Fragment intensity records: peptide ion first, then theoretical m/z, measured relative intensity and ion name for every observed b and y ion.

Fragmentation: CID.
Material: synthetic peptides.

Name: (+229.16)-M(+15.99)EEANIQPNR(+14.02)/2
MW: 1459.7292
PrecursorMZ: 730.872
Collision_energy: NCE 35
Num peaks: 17
377.206 130 b_1
378.212 10 y_6(2+)
400.230 519 y_3
478.251 40 y_8(2+)
506.248 220 b_2
528.289 280 y_4
635.291 340 b_3
641.373 200 y_5
706.328 130 b_4
755.416 240 y_6
820.371 250 b_5
826.453 909 y_7
933.455 390 b_6
955.496 709 y_8
1061.513 999 b_7
1084.538 529 y_9
1272.609 150 b_9

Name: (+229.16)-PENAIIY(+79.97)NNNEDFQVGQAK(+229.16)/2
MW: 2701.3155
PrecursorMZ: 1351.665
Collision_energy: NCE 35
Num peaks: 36
376.276 80 y_1
447.313 150 y_2
456.266 90 b_2
570.308 300 b_3
575.371 90 y_3
625.833 20 y_9(2+)
632.393 450 y_4
641.346 450 b_4
731.461 290 y_5
739.875 10 y_11(2+)
754.430 659 b_5
796.897 10 y_12(2+)
859.520 220 y_6
867.514 470 b_6
918.412 10 y_13(2+)
974.954 30 y_14(2+)
1006.588 999 y_7
1031.496 140 y_15(2+)
1067.014 30 y_16(2+)
1110.543 180 b_7
1121.615 280 y_8
1124.036 170 y_17(2+)
1188.557 130 y_18(2+)
1224.586 250 b_8
1250.658 80 y_9
1338.629 70 b_9
1364.701 40 y_10
1452.672 90 b_10
1478.744 50 y_11
1581.715 100 b_11
1592.787 120 y_12
1696.742 200 b_12
1835.816 120 y_13
1843.810 30 b_13
1948.900 70 y_14
1971.869 40 b_14

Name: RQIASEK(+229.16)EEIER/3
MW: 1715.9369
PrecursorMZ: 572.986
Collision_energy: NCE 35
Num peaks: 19
175.119 121 y_1
285.167 17 b_2
398.251 103 b_3
417.246 190 y_3
469.288 34 b_4
516.798 258 y_6(2+)
521.814 121 b_7(2+)
546.288 310 y_4
556.320 69 b_5
586.335 327 b_8(2+)
624.835 138 y_8(2+)
650.857 551 b_9(2+)
660.354 138 y_9(2+)
675.331 34 y_5
685.363 103 b_6
707.399 207 b_10(2+)
716.896 224 y_10(2+)
771.920 844 b_11(2+)
780.925 999 y_11(2+)

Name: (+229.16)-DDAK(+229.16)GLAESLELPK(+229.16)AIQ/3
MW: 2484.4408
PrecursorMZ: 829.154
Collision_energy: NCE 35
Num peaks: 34
345.197 66 b_1
393.258 16 y_5(2+)
444.763 49 b_4(2+)
460.224 213 b_2
473.274 49 b_5(2+)
529.816 197 b_6(2+)
531.261 33 b_3
565.335 213 b_7(2+)
629.856 524 b_8(2+)
673.372 426 b_9(2+)
688.456 33 y_4
729.914 442 b_10(2+)
770.961 147 y_12(2+)
785.508 999 y_5
794.435 983 b_11(2+)
850.977 885 b_12(2+)
898.592 262 y_6
899.504 131 b_13(2+)
978.101 16 y_14(2+)
1013.619 311 y_15(2+)
1027.635 213 y_7
1058.625 33 b_6
1071.133 98 y_16(2+)
1078.133 33 b_14(2+)
1113.651 49 b_15(2+)
1129.662 49 b_7
1140.719 66 y_8
1170.193 66 b_16(2+)
1227.751 115 y_9
1258.704 16 b_8
1356.794 49 y_10
1427.831 33 y_11
1587.863 33 b_11
1700.947 33 b_12

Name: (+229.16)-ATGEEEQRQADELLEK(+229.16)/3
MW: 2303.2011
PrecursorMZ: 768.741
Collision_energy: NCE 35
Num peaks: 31
301.207 30 b_1
376.276 110 y_1
402.255 20 b_2
459.276 10 b_3
505.318 90 y_2
565.786 70 b_8(2+)
587.829 10 y_8(2+)
588.319 80 b_4
618.402 100 y_3
629.815 30 b_9(2+)
665.333 20 b_10(2+)
665.880 20 y_9(2+)
717.362 120 b_5
722.847 999 b_11(2+)
729.909 350 y_10(2+)
731.486 120 y_4
787.368 100 b_12(2+)
794.431 90 y_11(2+)
843.910 90 b_13(2+)
846.404 260 b_6
858.952 130 y_12(2+)
860.529 430 y_5
900.452 90 b_14(2+)
951.984 30 y_14(2+)
964.974 170 b_15(2+)
974.463 70 b_7
975.556 50 y_6
1002.508 120 y_15(2+)
1046.593 40 y_7
1174.652 30 y_8
1444.687 20 b_11

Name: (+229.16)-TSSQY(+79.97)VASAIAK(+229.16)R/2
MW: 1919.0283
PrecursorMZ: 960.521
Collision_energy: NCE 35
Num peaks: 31
331.218 230 b_1
418.250 220 b_2
437.787 20 y_6(2+)
473.306 90 y_7(2+)
505.282 180 b_3
522.840 70 y_8(2+)
532.377 280 y_2
603.414 999 y_3
633.341 260 b_4
644.355 130 y_9(2+)
708.384 70 y_10(2+)
716.498 529 y_4
751.900 170 y_11(2+)
787.535 460 y_5
795.416 330 y_12(2+)
873.466 809 b_12(2+)
874.567 739 y_6
876.370 519 b_5
945.604 609 y_7
975.439 380 b_6
1044.673 340 y_8
1046.476 370 b_7
1133.508 70 b_8
1204.545 130 b_9
1287.702 130 y_9
1317.629 539 b_10
1388.666 190 b_11
1415.761 30 y_10
1502.793 250 y_11
1589.825 190 y_12
1745.924 509 b_12